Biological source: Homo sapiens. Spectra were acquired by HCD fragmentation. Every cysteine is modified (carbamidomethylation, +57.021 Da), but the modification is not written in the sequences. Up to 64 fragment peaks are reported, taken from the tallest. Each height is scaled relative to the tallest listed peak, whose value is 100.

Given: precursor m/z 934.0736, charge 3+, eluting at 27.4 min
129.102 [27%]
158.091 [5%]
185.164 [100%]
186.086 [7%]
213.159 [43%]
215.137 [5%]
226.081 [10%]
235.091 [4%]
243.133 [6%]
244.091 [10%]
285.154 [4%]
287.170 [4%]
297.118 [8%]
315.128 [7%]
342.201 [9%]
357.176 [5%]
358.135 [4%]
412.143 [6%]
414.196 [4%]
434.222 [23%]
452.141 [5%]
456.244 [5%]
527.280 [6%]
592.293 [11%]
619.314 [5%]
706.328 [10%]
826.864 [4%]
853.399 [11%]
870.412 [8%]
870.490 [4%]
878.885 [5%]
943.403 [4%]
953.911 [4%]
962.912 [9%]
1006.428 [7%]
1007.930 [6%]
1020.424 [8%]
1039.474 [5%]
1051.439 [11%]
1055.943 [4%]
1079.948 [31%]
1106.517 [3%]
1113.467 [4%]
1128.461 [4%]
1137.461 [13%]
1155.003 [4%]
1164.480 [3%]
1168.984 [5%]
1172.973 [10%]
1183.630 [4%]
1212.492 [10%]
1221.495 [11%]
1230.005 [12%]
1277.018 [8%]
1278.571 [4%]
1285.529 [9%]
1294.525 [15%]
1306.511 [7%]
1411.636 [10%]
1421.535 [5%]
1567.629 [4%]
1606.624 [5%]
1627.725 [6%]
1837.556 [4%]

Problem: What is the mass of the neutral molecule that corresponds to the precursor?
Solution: Multiplying (m/z − 1.00728) by 3 gives a neutral mass of 2799.199 Da.

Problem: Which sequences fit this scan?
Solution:
1) VIENADGSEEETDTRDADFNGTKASE (firm, 99%)

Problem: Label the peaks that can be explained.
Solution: internal-NA-CO = 158.09, a2 = 185.16, internal-NA = 186.09, b2 = 213.16, internal-IE-CO = 215.14, internal-EN-H2O = 226.08, y2 = 235.09, internal-IE = 243.13, internal-EN = 244.09, internal-GTK = 287.17, internal-ENA-H2O = 297.12, internal-ENA = 315.13, b3 = 342.20, internal-IEN = 357.18, internal-NADG = 358.14, y4 = 434.22, b4 = 456.24, b5 = 527.28, y6 = 592.29, y7 = 706.33, y8 = 853.40, y16 2+ = 878.89, y17 2+ = 943.40, y18 2+ = 1007.93, y10 = 1039.47, y19 2+ = 1051.44, y20 2+ = 1079.95, y21-H2O 2+ = 1128.46, y21 2+ = 1137.46, y22-NH3 2+ = 1164.48, y22 2+ = 1172.97, y23-NH3 2+ = 1221.50, y23 2+ = 1230.01, y24-H2O 2+ = 1285.53, y24 2+ = 1294.53, y13 = 1411.64, y15 = 1627.73

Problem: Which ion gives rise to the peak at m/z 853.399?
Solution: At m/z 853.399 the ion is y8, which denotes the last 8 residues (FNGTKASE), charge 1+.

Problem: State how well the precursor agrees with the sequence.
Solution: The calculated value is m/z 934.0724, and the resulting error is +1.2 ppm.